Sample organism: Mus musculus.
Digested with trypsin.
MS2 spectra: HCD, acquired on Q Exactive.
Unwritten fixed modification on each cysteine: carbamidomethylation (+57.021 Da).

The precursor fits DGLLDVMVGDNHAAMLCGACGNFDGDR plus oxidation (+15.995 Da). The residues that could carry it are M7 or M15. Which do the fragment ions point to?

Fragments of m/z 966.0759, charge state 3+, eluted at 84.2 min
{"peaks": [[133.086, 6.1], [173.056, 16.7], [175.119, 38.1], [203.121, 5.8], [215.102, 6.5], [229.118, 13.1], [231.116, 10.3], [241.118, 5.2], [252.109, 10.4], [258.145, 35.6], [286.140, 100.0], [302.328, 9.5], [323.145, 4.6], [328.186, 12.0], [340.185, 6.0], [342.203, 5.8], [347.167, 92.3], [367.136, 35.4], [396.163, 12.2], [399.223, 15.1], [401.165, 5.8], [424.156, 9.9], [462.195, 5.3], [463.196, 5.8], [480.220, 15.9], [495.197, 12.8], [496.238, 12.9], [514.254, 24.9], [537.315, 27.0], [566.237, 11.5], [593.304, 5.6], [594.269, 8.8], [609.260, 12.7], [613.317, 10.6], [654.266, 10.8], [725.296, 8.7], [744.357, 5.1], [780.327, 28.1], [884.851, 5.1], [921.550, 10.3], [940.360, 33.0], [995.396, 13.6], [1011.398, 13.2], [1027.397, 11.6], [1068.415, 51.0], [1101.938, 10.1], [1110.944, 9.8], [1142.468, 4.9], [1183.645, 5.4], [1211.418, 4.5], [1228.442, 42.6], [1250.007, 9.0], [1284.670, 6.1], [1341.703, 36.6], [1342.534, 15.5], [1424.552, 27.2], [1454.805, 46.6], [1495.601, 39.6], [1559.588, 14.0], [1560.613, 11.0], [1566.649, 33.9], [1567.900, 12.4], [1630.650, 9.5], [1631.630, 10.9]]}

The modified residue is M15: DGLLDVMVGDNHAAM(+15.99)LCGACGNFDGDR. For y19++ at 1027.397, y14 at 1559.588 and y15 at 1630.650, M15 gives a match and placement on M7 gives none.

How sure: 0.99
Labelled peaks: 286.140 -> b3, 347.167 -> y3, 1068.415 -> y10, 1228.442 -> y11, 1495.601 -> y14-CH4SO, 175.119 -> y1, 258.145 -> a3, 367.136 -> internal DNH, 1566.649 -> y15-CH4SO, 940.360 -> y8, 780.327 -> y7, 514.254 -> b5, 173.056 -> b2, 399.223 -> b4, 1559.588 -> y14, 995.396 -> y19-CH4SO++, 1011.398 -> y9, 229.118 -> internal LD, 496.238 -> b5-H2O, 609.260 -> y5, 328.186 -> internal LDV, 1027.397 -> y19++, 613.317 -> b6, 252.109 -> internal NH, 231.116 -> internal VM, 424.156 -> internal GDNH, 1630.650 -> y15, 215.102 -> internal DV, 203.121 -> internal VM-CO, 342.203 -> internal LLD, 462.195 -> y4, 744.357 -> b7, 1142.468 -> y21++, 323.145 -> internal NHA, 1211.418 -> y11-NH3